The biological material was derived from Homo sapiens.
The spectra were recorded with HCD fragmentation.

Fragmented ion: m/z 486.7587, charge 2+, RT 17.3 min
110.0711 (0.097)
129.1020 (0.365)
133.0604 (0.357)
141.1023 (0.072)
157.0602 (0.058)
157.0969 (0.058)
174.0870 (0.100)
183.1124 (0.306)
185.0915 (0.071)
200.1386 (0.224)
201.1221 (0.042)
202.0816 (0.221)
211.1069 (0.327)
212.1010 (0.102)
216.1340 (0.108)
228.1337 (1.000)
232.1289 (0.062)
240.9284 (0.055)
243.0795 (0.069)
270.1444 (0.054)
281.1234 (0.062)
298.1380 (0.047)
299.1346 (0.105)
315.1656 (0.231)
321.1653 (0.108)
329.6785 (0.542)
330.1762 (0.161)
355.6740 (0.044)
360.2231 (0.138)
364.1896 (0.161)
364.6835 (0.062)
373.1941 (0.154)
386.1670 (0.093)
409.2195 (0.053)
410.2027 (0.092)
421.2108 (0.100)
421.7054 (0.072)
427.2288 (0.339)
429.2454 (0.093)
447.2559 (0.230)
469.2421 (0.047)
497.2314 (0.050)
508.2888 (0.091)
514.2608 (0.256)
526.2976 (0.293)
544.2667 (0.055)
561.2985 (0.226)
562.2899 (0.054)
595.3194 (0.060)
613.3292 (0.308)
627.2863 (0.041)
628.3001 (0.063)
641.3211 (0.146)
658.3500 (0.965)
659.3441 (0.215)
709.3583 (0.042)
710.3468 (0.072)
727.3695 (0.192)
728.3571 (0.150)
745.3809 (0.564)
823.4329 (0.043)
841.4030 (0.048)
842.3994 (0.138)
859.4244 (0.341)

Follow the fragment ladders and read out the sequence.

The precursor sits at m/z 486.7587 with charge 2+, so the neutral mass is 971.503 Da.

y-ion series, C-terminus onward, starting at 19.018 (water plus a proton):
y1 133.0604: +114.0426 = N
y2 232.1289: +99.0685 = V
y3 360.2231: +128.0942 = K
y4 447.2559: +87.0328 = S
y5 561.2985: +114.0426 = N
y6 658.3500: +97.0515 = P
y7 745.3809: +87.0309 = S
y8 859.4244: +114.0435 = N
Spacing between the final y ion and MH+: 113.09 = L/I

Reading the b ions from the N-terminus, with a proton (1.007) as the start:
b2 228.1337: +227.1264 = a gap, perhaps A + R, or L/I + N, or Q + V
b3 315.1656: +87.0319 = S

The peptide comes out as INSPNSKVN, calculated mass 971.504 Da. Telling L from I takes more than these masses.

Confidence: confident
Fragment annotation:
  133.0604 y1
  232.1289 y2
  360.2231 y3
  447.2559 y4
  561.2985 y5
  658.3500 y6
  329.6785 y6++
  745.3809 y7
  373.1941 y7++
  859.4244 y8
  228.1337 b2
  315.1656 b3
  429.2454 y4-H2O
  544.2667 y5-NH3
  641.3211 y6-NH3
  321.1653 y6-NH3++
  727.3695 y7-H2O
  728.3571 y7-NH3
  364.1896 y7-H2O++
  364.6835 y7-NH3++
  842.3994 y8-NH3
  421.2108 y8-H2O++
  421.7054 y8-NH3++
  211.1069 b2-NH3
  298.1380 b3-NH3
  823.4329 b8-NH3
  200.1386 a2
  157.0969 int SP-CO
  174.0870 int NS-CO
  185.0915 int SP
  202.0816 int NS
  212.1010 int PN
  216.1340 int SK
  281.1234 int NSP-H2O
  299.1346 int NSP
  330.1762 int NSK
  386.1670 int SPNS
  427.2288 int PNSK
  526.2976 int PNSKV